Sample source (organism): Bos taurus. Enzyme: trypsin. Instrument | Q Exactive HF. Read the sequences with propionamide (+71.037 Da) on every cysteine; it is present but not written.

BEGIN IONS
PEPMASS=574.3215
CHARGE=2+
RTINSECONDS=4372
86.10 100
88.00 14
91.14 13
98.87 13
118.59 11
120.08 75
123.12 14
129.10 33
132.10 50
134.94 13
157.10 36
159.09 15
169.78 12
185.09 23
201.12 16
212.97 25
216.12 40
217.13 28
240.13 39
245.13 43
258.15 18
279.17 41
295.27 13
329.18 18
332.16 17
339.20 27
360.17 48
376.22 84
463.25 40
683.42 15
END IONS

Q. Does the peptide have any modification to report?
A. Negative.

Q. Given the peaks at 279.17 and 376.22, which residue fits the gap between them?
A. The separation is 97.05, consistent with proline (P) at residue mass 97.05.

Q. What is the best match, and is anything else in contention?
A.
#1 GVTVQTVSPFL (prob. 99%)

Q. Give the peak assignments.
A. 132.10 -> y1+; 279.17 -> y2+; 376.22 -> y3+; 463.25 -> y4+; 157.10 -> b2+; 258.15 -> b3+; 240.13 -> b3-H2O+; 339.20 -> b4-H2O+; 129.10 -> a2+; 185.09 -> internal SP; 201.12 -> internal VT; 217.13 -> internal PF-CO; 245.13 -> internal PF; 329.18 -> internal TVQ; 332.16 -> internal SPF; 86.10 -> Imm-L/I; 120.08 -> Imm-F

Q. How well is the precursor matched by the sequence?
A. m/z calculated: 574.3215. Resulting error: 0.0 ppm.

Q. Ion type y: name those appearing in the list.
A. y1, y2, y3 and y4.